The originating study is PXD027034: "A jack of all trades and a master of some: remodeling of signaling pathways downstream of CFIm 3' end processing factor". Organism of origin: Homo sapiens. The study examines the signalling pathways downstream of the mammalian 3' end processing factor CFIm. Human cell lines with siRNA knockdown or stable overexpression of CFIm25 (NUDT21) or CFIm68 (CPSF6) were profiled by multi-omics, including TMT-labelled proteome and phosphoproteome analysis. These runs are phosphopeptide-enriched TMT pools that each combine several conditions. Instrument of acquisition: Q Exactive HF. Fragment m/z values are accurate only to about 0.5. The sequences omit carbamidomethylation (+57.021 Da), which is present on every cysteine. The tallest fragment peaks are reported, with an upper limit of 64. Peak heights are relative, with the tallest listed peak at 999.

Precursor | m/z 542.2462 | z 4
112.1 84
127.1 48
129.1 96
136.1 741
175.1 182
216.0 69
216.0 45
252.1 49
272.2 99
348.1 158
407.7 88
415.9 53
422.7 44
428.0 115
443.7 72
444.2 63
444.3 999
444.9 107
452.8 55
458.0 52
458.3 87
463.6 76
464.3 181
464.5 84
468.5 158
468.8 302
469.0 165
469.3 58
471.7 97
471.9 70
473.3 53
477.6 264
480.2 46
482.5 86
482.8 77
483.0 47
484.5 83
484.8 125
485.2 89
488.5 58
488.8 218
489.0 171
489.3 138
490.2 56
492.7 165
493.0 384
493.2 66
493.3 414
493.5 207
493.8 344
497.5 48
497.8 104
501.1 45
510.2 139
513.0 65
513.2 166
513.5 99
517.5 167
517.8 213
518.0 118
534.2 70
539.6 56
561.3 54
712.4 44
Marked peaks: nothing assigned
Top hit: no peptide assigned
Neutral mass: 2164.956 Da